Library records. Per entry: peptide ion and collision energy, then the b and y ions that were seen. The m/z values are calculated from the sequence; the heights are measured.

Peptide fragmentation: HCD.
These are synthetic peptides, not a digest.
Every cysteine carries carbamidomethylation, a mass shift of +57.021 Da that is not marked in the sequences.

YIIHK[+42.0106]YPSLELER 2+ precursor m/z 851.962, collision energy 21
175.119 7 = y1
277.155 7 = b2
417.246 5 = y3
527.298 21 = b4
657.346 100 = y10++
697.403 47 = b5
713.888 85 = y11++
843.457 64 = y7
860.466 68 = b6
1006.520 65 = y8
1176.626 42 = y9
1313.685 23 = y10
1528.805 7 = b12

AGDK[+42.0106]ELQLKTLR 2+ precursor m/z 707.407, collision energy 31
129.066 2 = b2
175.119 28 = y1
244.093 6 = b3
288.203 12 = y2
389.251 49 = y3
414.198 22 = b4
436.290 5 = y7++
500.811 2 = y8++
517.346 42 = y4
543.241 31 = b5
585.864 59 = y9++
630.430 53 = y5
643.377 34 = y10++
656.325 16 = b6
671.888 38 = y11++
758.488 77 = y6
784.384 9 = b7
871.572 100 = y7
897.468 7 = b8
1000.615 81 = y8
1126.610 5 = b10
1170.720 9 = y9
1285.747 3 = y10

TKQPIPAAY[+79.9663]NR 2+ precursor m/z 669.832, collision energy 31
175.119 4 = y1
230.150 31 = b2
358.208 47 = b3
386.163 24 = y6++
491.231 1 = y8++
532.192 3 = y3
555.261 3 = y9++
568.345 9 = b5
603.229 5 = y4
619.308 3 = y10++
674.266 4 = y5
771.319 70 = y6
884.403 5 = y7
981.455 100 = y8